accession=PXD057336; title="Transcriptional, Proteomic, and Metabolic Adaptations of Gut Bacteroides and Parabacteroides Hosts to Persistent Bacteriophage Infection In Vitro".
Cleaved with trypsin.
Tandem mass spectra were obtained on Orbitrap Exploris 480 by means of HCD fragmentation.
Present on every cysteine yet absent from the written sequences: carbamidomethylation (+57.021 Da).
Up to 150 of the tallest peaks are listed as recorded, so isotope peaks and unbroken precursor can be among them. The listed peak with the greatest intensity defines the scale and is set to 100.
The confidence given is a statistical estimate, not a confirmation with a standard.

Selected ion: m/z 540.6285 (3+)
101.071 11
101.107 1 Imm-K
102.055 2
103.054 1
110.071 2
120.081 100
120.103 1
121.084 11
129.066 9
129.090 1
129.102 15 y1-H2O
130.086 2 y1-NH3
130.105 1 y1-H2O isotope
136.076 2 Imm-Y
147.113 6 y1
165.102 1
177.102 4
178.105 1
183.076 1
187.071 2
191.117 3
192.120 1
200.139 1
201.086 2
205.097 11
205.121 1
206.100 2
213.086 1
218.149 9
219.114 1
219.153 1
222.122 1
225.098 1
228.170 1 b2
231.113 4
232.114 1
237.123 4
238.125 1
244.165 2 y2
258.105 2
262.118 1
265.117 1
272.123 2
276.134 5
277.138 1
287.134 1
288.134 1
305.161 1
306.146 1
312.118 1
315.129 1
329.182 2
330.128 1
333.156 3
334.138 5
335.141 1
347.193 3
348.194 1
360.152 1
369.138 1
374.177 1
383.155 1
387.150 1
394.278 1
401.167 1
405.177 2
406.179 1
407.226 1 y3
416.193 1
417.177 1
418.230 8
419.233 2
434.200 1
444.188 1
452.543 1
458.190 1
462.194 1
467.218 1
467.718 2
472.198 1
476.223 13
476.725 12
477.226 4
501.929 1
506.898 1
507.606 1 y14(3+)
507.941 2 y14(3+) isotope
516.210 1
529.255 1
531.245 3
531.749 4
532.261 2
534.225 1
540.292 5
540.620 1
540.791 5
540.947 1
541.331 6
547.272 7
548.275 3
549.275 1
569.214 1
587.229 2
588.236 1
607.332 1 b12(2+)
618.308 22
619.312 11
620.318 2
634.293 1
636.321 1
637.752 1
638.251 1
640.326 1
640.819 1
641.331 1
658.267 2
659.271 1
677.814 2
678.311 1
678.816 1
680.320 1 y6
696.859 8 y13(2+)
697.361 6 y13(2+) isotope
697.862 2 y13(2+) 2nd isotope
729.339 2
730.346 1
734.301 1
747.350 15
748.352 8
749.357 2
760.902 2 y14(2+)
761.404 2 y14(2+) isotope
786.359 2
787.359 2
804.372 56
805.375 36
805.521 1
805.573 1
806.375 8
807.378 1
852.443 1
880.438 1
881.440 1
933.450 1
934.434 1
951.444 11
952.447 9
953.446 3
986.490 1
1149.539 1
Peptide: VKITRGDVAGTDYPK
Estimated probability: 90%
Not ruled out: none found
Molecular formula: C71H118N20O23 | Share of listed intensity explained: 9% | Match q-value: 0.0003 | Order not fixed by the main ion series: I3-A9, G10-D12
Probable second peptide in the scan: GAFGEAEAEAK, 2+, precursor 540.25. Ions: 129.066: b2 | 218.149: y2 | 276.134: b3 | 333.156: b4 | 347.193: y3 | 418.230: y4 | 462.194: b5 | 547.272: y5 | 618.308: y6 | 747.350: y7 | 804.372: y8 | 951.444: y9